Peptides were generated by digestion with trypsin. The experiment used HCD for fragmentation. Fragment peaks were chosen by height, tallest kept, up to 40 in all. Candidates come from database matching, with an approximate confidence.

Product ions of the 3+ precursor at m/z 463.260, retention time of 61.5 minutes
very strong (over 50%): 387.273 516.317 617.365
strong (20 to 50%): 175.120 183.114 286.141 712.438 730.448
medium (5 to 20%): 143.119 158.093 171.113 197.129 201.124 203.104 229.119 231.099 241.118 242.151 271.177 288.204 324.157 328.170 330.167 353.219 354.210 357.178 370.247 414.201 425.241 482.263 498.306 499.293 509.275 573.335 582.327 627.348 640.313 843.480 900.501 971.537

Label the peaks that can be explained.
175.120 y1, 288.204 y2, 387.273 y3, 516.317 y4, 617.365 y5, 730.448 y6, 229.119 b2, 286.141 b3, 158.093 y1-NH3, 271.177 y2-NH3, 370.247 y3-NH3, 498.306 y4-H2O, 499.293 y4-NH3, 712.438 y6-H2O, 843.480 y7-H2O, 900.501 y8-H2O, 971.537 y9-H2O, 509.275 b6-H2O, 640.313 b7-H2O, 201.124 a2, 143.119 int GL-CO, 171.113 int GL, 203.104 int TE-CO, 231.099 int TE, 242.151 int GLA, 330.167 int TEV, 357.178 int DGLA

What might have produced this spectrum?
LDGLAGMLTEVLR (99%)